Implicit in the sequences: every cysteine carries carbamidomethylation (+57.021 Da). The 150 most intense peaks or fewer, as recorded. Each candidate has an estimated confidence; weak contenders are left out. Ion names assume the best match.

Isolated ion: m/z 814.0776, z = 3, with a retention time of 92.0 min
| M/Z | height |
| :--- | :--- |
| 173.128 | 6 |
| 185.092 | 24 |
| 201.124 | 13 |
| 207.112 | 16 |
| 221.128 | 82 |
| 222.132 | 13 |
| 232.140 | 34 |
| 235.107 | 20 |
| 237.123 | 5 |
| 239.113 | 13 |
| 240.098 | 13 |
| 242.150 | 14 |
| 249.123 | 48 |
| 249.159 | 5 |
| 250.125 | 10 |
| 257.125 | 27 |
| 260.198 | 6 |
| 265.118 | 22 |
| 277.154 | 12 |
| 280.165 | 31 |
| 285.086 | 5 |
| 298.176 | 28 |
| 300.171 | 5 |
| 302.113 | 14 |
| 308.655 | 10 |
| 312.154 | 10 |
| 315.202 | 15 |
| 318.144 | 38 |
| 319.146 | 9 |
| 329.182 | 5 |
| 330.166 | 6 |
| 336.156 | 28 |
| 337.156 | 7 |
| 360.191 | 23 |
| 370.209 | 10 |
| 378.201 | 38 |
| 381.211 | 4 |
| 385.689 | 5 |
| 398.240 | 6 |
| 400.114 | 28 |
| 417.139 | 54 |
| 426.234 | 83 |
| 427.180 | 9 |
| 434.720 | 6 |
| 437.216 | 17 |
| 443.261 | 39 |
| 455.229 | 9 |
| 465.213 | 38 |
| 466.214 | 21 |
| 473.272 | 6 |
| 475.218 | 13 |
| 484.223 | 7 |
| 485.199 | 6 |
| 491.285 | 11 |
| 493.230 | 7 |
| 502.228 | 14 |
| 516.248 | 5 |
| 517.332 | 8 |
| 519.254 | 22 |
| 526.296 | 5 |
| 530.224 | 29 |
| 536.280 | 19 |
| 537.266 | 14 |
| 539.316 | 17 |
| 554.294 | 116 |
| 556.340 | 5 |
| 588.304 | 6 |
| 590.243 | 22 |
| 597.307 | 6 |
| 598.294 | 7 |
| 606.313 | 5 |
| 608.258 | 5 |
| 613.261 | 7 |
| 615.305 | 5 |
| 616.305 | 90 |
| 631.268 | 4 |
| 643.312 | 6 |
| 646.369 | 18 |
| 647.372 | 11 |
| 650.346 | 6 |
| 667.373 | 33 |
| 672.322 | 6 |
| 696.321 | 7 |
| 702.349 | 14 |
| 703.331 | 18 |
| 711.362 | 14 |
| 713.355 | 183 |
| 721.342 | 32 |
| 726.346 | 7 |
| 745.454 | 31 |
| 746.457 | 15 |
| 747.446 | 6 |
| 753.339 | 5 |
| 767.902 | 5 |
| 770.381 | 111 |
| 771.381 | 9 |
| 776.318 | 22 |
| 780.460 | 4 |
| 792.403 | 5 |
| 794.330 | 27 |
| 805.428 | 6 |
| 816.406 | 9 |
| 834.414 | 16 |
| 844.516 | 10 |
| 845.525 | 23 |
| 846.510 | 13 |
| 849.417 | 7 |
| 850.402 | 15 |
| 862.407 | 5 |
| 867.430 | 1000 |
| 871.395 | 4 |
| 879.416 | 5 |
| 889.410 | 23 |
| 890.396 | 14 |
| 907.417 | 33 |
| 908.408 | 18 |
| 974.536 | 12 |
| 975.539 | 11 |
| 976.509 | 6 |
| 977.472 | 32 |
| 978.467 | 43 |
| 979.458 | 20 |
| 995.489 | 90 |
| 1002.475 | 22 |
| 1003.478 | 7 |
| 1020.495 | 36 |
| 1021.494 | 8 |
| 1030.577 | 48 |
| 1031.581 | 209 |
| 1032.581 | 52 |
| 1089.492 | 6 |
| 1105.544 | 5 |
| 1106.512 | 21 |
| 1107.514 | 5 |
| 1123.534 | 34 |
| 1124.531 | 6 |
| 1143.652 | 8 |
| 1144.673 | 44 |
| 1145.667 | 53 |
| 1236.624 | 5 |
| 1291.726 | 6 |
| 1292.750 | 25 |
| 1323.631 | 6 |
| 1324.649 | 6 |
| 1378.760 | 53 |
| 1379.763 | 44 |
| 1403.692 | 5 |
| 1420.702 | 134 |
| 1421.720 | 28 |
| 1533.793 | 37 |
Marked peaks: 173.128 (int SL-CO), 185.092 (int PS), 201.124 (int SL), 232.140 (y2), 237.123 (int TY-CO), 242.150 (int LQ), 249.159 (int YL-CO), 257.125 (int QQ), 265.118 (int TY), 277.154 (int YL), 280.165 (int LPS-H2O), 298.176 (int LPS), 302.113 (b2), 308.655 (y6²⁺), 312.154 (int DIT-H2O), 329.182 (int SLQ), 330.166 (int DIT), 360.191 (int ITY-H2O), 370.209 (int LQQ), 378.201 (int ITY), 385.689 (y8²⁺), 417.139 (b3), 426.234 (int PSLQ), 491.285 (int ITYL), 493.230 (int DITY), 502.228 (y5-NH3), 519.254 (y5), 530.224 (b4), 554.294 (int PSLQQ), 598.294 (y6-H2O), 613.261 (b5-H2O), 616.305 (y6), 631.268 (b5), 696.321 (y7-NH3), 702.349 (y14-NH3²⁺), 713.355 (y7), 753.339 (y8-NH3), 770.381 (y8), 771.381 (y8 13C), 776.318 (b6-H2O), 794.330 (b6), 849.417 (y9-H2O), 850.402 (y9-NH3), 867.430 (y9), 879.416 (a7), 889.410 (b7-H2O), 907.417 (b7), 977.472 (y10-H2O), 978.467 (y10-NH3), 995.489 (y10), 1002.475 (b8-H2O), 1003.478 (b8-H2O 13C), 1020.495 (b8), 1021.494 (b8 13C), 1105.544 (y11-H2O), 1106.512 (y11-NH3), 1107.514 (y11-NH3 13C), 1123.534 (y11), 1124.531 (y11 13C), 1236.624 (y12), 1403.692 (y14-NH3), 1420.702 (y14), 1533.793 (y15)
Top hit: WDDITYLLPSLQQPGPPGTEGR - 99%
Modifications: none | Chemical formula: C110H166N28O35 | Precursor mass error: +1.6 ppm | Explained intensity: 63% | Backbone bonds with an ion: 16 of 21 | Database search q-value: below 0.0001 | Taxon: Sordaria macrospora | Termini: one end was not made by the enzyme | Residues whose order the peaks leave open: W1-D2, P9-S10, G18-E20, G21-R22

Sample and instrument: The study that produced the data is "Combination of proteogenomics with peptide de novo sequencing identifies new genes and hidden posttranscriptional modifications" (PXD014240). In terms of species, the sample is from Sordaria macrospora. Conditions of this sample: strain: R19027 (wild type); genotype: wild type; genome: PRJNA391581; material: mycelium; time: 7 days; medium: BMM liquid medium; method: trypsin digestion, pH 8. Protease used: trypsin.